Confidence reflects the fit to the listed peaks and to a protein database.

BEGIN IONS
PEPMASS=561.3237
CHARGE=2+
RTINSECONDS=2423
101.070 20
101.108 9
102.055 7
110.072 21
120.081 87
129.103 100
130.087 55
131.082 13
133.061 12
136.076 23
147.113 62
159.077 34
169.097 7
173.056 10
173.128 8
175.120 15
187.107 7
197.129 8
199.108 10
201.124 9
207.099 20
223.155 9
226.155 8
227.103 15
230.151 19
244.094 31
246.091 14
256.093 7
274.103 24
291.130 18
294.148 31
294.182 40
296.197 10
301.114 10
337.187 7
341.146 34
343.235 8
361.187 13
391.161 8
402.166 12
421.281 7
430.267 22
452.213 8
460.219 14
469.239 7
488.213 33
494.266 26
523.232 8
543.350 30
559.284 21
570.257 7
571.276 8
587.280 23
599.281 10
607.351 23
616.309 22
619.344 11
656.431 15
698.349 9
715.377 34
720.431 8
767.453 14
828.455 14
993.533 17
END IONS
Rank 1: KPENFVIFK (confident, 99%)
PTMs: none; Chemical formula: C55H84N12O13; Theoretical neutral mass: 1120.6281 Da; Cleavages seen: 8 of 8; Source protein: PpiC domain-containing protein (HMPREF9195_00652, A0AA87NS34); Position in protein: 342-350; Observed mass: 1120.633 Da; Order taken from the database: none
Fragment ions: 101.108 [a1], 102.055 [imm(E)], 120.081 [imm(F)], 129.103 [y1-H2O], 130.087 [y1-NH3], 147.113 [y1], 226.155 [b2], 294.182 [y2], 337.187 [b3-H2O], 341.146 [internal PEN], 361.187 [internal NFV], 391.161 [internal ENF], 452.213 [b4-NH3], 469.239 [b4], 488.213 [internal PENF], 587.280 [internal PENFV], 599.281 [b5-NH3], 616.309 [b5], 698.349 [b6-NH3], 715.377 [b6], 767.453 [y6], 828.455 [b7], 993.533 [y8]
Probable second peptide in the scan: TGDQILSLM[Oxidation]K, charge 2, m/z 561.30; its peaks: 159.077 [b2], 274.103 [b3], 294.148 [y2], 494.266 [y4], 607.351 [y5], 720.431 [y6]

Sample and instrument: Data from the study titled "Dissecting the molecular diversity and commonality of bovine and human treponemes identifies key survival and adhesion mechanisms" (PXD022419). Sample conditions: material: cell pellet. Proteins were proteolysed with trypsin. The peptides were measured on Q Exactive.